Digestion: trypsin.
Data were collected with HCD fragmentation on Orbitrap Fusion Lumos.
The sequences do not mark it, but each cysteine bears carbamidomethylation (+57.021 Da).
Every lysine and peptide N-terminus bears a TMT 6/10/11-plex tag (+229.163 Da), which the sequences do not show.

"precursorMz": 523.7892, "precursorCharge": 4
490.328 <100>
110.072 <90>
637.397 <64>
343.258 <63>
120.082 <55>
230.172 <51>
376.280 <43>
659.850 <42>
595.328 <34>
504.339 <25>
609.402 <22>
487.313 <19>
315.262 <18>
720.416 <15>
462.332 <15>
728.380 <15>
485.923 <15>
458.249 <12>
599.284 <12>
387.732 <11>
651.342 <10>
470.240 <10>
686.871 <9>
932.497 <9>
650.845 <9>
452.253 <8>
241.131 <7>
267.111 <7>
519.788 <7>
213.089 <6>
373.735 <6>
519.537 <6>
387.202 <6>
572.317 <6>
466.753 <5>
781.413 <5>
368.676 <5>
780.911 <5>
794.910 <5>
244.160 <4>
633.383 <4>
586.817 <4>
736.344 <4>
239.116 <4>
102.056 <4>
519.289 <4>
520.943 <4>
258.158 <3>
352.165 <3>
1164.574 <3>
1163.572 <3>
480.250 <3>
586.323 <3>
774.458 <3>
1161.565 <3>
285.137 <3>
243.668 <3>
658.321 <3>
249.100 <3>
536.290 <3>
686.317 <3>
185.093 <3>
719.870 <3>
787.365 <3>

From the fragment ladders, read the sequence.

A precursor at m/z 523.7892 with charge 4+ means a neutral mass of 2091.128 Da.

y series, reading in from the C-terminus, initial value water plus a proton (19.018):
y1 376.280: +357.262 = K(+229.16)
y2 504.339: +128.059 = Q
y3 633.383: +129.044 = E
y4 720.416: +87.033 = S
y6 932.497: +212.081 = tentatively D + P, order unknown
Beyond the last y ion, up to the whole peptide (MH+): 1159.64 = an unassigned stretch

b series from the N-terminal end, starting value H+ (1.007):
b1 343.258: +342.251 = L/I with the terminal +229.16
b2 490.328: +147.070 = F
b3 637.397: +147.069 = F
b4 774.458: +137.061 = H

Given the precursor mass, the b ion at 774.458 and the y ion at 932.497 break bonds that are 386.19 apart: an unassigned stretch

That gives LFFH[386.19][212.081]SEQK; these steps do not settle the rest. I and L are not distinguished.

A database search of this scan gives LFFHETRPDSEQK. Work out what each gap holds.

386.19 Da is ETR, whose residues add up to 386.191.
212.081 Da is PD, whose residues add up to 212.080.
The peptide's calculated mass is 2091.115 Da.

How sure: 0.99
Peaks accounted for: 102.06 (Imm-E); 110.07 (Imm-H); 120.08 (Imm-F); 185.09 (internal PD-CO); 213.09 (internal PD); 230.17 (cleaved tag); 239.12 (internal HE-CO); 244.16 (y2-NH3++); 249.10 (internal HE-H2O); 258.16 (internal TR); 267.11 (internal HE); 285.14 (internal FH); 315.26 (a1); 343.26 (b1); 376.28 (y1); 387.20 (internal ETR); 387.73 (b4++); 452.25 (b5++); 458.25 (b9+++); 462.33 (a2); 466.75 (y6++); 470.24 (internal TRPD); 485.92 (y10+++); 487.31 (y2-NH3); 490.33 (b2); 504.34 (y2); 519.29 (parent-H2O++++); 519.54 (parent-NH3++++); 519.79 (parent-NH3++++ M+1); 536.29 (y7-NH3++); 572.32 (b7-NH3++); 586.32 (y8-H2O++); 586.82 (y8-NH3++); 595.33 (y8++); 609.40 (a3); 633.38 (y3); 637.40 (b3); 650.85 (y9-H2O++); 651.34 (y9-NH3++); 659.85 (y9++); 686.87 (b9++); 719.87 (y10-NH3++); 720.42 (y4); 728.38 (y10++); 774.46 (b4); 794.91 (b11++); 932.50 (y6)